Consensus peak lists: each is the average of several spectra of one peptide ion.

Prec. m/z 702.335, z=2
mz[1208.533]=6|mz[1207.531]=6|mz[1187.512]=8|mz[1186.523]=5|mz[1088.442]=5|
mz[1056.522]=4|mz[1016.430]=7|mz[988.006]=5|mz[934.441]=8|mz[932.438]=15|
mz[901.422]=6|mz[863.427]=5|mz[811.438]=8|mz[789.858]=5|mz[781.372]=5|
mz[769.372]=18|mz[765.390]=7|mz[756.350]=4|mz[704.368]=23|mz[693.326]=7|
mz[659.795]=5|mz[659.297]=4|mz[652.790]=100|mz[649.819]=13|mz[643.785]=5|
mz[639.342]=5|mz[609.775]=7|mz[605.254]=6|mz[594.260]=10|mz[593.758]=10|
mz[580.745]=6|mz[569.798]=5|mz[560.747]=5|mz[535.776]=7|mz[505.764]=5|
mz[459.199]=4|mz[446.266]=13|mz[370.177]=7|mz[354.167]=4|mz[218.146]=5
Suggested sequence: VPSGMYGHELDAK (99%)
Monoisotopic mass: 1402.6551 Da
Intensity explained: 56%
Bond coverage: 7 of 12
What each peak is:
mz[1208.533]=6 [y11 isotope]|mz[1207.531]=6 [y11]|mz[1187.512]=8 [b11 isotope]|mz[1186.523]=5 [b11]|mz[1088.442]=5 [?]|
mz[1056.522]=4 [?]|mz[1016.430]=7 [?]|mz[988.006]=5 [?]|mz[934.441]=8 [?]|mz[932.438]=15 [y8]|
mz[901.422]=6 [?]|mz[863.427]=5 [?]|mz[811.438]=8 [?]|mz[789.858]=5 [?]|mz[781.372]=5 [?]|
mz[769.372]=18 [y7]|mz[765.390]=7 [?]|mz[756.350]=4 [?]|mz[704.368]=23 [?]|mz[693.326]=7 [prec-18^2]|
mz[659.795]=5 [?]|mz[659.297]=4 [?]|mz[652.790]=100 [y12^2]|mz[649.819]=13 [?]|mz[643.785]=5 [y12-18^2]|
mz[639.342]=5 [?]|mz[609.775]=7 [?]|mz[605.254]=6 [?]|mz[594.260]=10 [b11^2 isotope]|mz[593.758]=10 [b11^2]|
mz[580.745]=6 [?]|mz[569.798]=5 [?]|mz[560.747]=5 [y10^2]|mz[535.776]=7 [?]|mz[505.764]=5 [?]|
mz[459.199]=4 [?]|mz[446.266]=13 [y4]|mz[370.177]=7 [?]|mz[354.167]=4 [?]|mz[218.146]=5 [y2]

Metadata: This one is from Zea mays. Fragmentation was done with CID.